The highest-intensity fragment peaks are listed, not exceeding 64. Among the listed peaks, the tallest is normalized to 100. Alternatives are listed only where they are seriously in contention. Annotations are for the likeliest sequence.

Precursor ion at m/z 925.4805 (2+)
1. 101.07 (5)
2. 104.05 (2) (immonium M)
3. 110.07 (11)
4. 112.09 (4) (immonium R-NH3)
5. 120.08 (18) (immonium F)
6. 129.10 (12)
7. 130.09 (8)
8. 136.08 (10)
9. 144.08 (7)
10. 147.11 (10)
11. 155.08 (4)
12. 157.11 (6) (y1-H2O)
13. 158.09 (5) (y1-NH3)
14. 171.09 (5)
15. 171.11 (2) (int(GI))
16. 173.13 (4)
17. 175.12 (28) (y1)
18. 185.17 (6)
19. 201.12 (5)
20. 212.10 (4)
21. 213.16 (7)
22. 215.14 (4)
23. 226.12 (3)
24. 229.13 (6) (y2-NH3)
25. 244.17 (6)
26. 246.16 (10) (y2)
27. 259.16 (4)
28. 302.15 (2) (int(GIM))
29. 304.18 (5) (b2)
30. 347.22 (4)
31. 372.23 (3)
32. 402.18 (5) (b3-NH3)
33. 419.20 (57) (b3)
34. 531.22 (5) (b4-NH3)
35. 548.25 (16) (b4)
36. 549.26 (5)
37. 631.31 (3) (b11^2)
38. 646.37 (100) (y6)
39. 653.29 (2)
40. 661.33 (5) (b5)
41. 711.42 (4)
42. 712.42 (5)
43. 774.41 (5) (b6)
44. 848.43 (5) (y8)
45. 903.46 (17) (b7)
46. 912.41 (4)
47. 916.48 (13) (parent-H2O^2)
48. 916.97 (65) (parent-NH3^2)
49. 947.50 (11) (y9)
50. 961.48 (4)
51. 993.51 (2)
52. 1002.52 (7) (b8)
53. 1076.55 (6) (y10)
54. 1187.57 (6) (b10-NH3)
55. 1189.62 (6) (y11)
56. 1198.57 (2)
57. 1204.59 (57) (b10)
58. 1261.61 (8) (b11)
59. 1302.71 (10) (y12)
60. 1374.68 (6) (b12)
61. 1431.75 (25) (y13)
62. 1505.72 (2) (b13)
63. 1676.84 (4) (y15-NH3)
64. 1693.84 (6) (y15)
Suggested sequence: RFDEILEVSDGIMVAR (firm, 99%)
Modified residues: none
Molecular formula: C80H132N22O26S
Error: +3.3 ppm
Bonds covered: 14 of 15
Taxon: Homo sapiens
Measured neutral mass: 1848.946 Da
Residues the ladder does not order: S9-D10

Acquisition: Sample from Homo sapiens. The sample: method: Q Exactive, LC-MS/MS. The proteins underwent trypsin digestion. Frag. method: HCD.